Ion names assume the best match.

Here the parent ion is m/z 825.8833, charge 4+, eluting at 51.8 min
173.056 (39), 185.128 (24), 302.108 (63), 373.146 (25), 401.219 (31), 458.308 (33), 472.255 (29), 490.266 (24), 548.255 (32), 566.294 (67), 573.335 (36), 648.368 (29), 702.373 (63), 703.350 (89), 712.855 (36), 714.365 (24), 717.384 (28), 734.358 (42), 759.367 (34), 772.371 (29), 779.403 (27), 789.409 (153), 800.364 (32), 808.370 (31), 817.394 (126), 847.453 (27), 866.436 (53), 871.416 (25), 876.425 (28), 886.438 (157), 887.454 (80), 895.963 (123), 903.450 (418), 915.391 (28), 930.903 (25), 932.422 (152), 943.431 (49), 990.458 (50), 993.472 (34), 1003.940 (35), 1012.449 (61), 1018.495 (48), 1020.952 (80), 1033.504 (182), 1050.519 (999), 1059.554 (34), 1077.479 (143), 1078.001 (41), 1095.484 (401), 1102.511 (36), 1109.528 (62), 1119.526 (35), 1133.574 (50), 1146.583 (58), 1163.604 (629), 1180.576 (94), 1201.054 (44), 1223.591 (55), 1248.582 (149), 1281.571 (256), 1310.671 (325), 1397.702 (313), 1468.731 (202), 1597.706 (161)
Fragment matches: 566.29 -> y5 | 703.35 -> y6 | 817.39 -> y7 | 932.42 -> y8 | 1095.48 -> y9 | 548.26 -> y9^2 | 1281.57 -> y10 | 1597.71 -> y13 | 1020.95 -> y17^2 | 876.43 -> y22^3 | 173.06 -> b2 | 800.36 -> y7-NH3 | 915.39 -> y8-NH3 | 1012.45 -> y17-NH3^2 | 1248.58 -> y21-H2O^2 | 808.37 -> b15-NH3^2
Ranked matches:
- GDEASDVLNFVLKDEATNTWYDNHGTNFK (strong, 90%)
Modifications: none; Explained intensity: 25%; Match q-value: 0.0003; Neutral mass: 3299.504 Da

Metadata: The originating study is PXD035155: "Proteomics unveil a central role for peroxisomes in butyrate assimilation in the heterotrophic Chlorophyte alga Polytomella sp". The sample was prepared from Polytomella sp. SAG 198.80. For digestion, trypsin was used. Mass spectrometer used: Q Exactive HF.